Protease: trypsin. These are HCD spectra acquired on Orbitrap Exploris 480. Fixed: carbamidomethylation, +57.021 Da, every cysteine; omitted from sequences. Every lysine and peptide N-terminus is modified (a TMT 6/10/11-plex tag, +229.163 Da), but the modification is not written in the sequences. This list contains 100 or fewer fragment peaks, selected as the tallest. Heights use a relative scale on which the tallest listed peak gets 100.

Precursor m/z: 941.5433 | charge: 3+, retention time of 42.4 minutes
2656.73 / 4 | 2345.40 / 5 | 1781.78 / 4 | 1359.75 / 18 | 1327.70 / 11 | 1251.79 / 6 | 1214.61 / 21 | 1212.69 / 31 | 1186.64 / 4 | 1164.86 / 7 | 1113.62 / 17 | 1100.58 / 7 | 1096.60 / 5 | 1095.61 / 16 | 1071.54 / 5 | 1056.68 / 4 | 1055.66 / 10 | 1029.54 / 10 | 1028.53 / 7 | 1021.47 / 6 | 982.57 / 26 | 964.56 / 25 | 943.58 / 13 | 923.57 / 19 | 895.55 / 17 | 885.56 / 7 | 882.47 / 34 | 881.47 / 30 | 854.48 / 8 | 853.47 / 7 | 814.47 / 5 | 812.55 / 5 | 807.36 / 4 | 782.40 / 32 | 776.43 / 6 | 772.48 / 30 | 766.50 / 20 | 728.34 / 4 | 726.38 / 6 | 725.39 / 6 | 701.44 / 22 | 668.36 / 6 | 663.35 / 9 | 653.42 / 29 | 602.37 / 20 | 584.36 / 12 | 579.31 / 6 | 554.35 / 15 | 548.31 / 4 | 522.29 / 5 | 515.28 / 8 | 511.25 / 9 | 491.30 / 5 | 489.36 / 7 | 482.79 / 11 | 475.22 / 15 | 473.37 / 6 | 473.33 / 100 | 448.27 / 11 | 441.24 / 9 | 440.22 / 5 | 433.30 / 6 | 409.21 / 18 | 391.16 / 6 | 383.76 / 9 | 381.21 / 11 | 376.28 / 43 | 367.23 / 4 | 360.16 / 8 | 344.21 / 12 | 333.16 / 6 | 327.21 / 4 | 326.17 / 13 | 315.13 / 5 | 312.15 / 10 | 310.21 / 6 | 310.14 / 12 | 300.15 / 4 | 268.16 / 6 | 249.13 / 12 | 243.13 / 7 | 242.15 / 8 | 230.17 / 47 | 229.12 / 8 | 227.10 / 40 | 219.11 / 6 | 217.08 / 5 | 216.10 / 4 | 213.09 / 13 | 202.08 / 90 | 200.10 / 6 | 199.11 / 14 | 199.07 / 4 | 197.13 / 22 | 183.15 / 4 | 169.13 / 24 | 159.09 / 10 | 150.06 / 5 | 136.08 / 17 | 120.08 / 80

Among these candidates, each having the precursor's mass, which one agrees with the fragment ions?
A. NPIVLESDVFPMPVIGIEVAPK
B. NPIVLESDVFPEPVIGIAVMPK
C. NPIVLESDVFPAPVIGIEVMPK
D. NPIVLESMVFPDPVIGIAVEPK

NPIVLESMVFPDPVIGIAVEPK, option D. Matches among the b and y ions: 12 for A, 8 for B, 8 for C and 17 for D.

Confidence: firm
Interpreted peaks: 120.08 = imm(F); 230.17 = whole tag; 242.15 = internal GIA; 300.15 = internal AVE; 310.14 = internal PDP; 310.21 = internal PIV; 312.15 = internal DPV; 326.17 = internal VEP; 344.21 = b1; 360.16 = internal FPD; 367.23 = internal PVIG; 376.28 = y1; 409.21 = internal PDPV; 473.33 = y2; 522.29 = internal PDPVI; 554.35 = b3; 579.31 = internal PDPVIG; 584.36 = y3-H2O; 602.37 = y3; 653.42 = b4; 701.44 = y4; 766.50 = b5; 772.48 = y5; 885.56 = y6; 895.55 = b6; 964.56 = b7-H2O; 982.57 = b7; 1055.66 = y8; 1095.61 = b8-H2O; 1113.62 = b8; 1212.69 = b9; 1251.79 = y10; 1359.75 = b10